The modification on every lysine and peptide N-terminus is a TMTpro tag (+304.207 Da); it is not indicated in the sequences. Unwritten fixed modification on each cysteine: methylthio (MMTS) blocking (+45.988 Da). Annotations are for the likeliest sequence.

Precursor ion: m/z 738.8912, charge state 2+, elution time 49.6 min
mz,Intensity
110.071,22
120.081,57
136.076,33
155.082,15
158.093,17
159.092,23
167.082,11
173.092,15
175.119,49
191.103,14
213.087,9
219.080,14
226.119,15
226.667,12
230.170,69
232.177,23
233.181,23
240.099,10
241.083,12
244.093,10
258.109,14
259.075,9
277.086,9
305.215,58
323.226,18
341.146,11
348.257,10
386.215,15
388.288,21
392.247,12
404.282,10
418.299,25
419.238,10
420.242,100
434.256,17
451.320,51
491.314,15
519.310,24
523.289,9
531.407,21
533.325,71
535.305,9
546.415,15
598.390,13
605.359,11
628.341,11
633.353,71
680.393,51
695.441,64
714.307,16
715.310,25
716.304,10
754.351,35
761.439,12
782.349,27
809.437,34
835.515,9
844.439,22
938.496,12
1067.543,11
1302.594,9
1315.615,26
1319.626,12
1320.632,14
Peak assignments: {"120.081": "imm F", "305.215": "whole tag", "392.247": "a1", "420.242": "b1", "451.320": "y1", "491.314": "a2", "519.310": "b2", "598.390": "y2", "605.359": "a3", "633.353": "b3", "695.441": "y3", "754.351": "a4", "782.349": "b4", "844.439": "y4"}
Peptide: DVNCPFK, very strong
PTMs: only the fixed ones
Chemical formula: C53[13C]14H107N11[15N]4O17S2
Share of listed intensity explained: 37%
Bonds covered: 6 of 6
Protein: RNA transcription, translation and transport factor protein (RTRAF, Q9Y224)
Protein positions: 66-72
Order not fixed by the main ion series: none

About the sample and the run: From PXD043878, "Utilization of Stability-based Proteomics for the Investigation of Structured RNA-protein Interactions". The sample comes from Homo sapiens. The sample: strain: LNCaP; material: nuclear lysate. Digestion: trypsin. Data were collected with HCD fragmentation on Orbitrap Exploris 480.